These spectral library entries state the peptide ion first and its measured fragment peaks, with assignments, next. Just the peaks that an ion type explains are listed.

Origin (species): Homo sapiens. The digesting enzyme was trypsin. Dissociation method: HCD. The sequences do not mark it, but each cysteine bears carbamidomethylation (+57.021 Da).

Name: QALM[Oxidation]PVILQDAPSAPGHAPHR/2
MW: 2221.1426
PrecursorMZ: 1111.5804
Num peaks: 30
175.119 124 y1
296.161 35 b3-NH3
313.187 53 b3
409.229 187 y3
442.212 60 b4-H2O
443.197 176 b4-NH3
460.223 179 b4
480.266 101 y4
592.342 32 b6-CH4SO
639.318 111 b6-NH3
666.385 33 int PVILQD
752.409 54 b7-NH3
769.431 33 b7
771.401 270 y7
881.971 215 y17^2
923.486 39 y18-CH4SO^2
955.474 55 y18^2
1012.023 47 y19^2
1026.527 298 y10
1080.529 33 y11-NH3
1097.554 344 y11
1102.583 425 precursor-H2O^2
1103.069 999 precursor-NH3^2
1125.603 37 b10
1196.645 34 b11
1212.579 176 y12
1340.638 167 y13
1453.727 276 y14
1566.783 120 y15
1762.944 230 y17
P(correct): 0.99

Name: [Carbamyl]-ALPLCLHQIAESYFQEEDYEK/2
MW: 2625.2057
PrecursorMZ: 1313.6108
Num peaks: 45
129.103 239 y1-H2O
136.076 413 imm Y
147.113 271 y1
183.149 281 int LP-CO
211.145 187 int LP
228.135 331 b2
258.145 456 y2-H2O
266.126 237 int HQ
276.135 290 int FQ
276.155 420 y2
325.188 308 b3
371.175 999 int PLC
379.209 311 int LHQ
411.182 175 int CLH
438.273 171 b4
439.219 699 y3
451.185 181 int AESY
484.259 517 int LPLC
502.180 194 int QEED
554.245 524 y4
621.318 445 int PLCLH
683.288 569 y5
749.377 625 int PLCLHQ
812.327 425 y6
848.448 243 b7
923.370 271 y7-NH3
940.394 311 y7
958.427 157 y15^2
976.505 327 b8
1087.460 396 y8
1089.594 216 b9
1090.598 226 b9 isotope
1200.056 235 y19^2
1200.548 382 y19^2 isotope
1250.527 172 y9
1337.558 266 y10
1466.604 303 y11
1537.631 525 y12
1650.715 517 y13
1651.714 661 y13 isotope
1686.845 150 b14
1761.772 220 y14-NH3
1778.775 246 y14
1915.839 210 y15
1916.849 310 y15 isotope
P(correct): 0.99

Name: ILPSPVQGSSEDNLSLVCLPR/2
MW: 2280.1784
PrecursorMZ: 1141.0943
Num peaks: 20
169.133 48 int PV-CO
185.092 75 int PS
197.128 38 int PV
199.180 75 a2
272.171 200 y2
325.185 164 int PVQ
381.213 92 int PSPV
385.257 52 y3
509.274 56 int PSPVQ
545.286 258 y4
644.348 68 y5
757.437 79 y6
844.460 133 y7
935.969 480 y17^2
1019.006 85 y19-H2O^2
1028.015 999 y19^2
1071.600 68 y9
1186.626 61 y10
1489.745 70 y13
1546.755 290 y14
P(correct): 0.99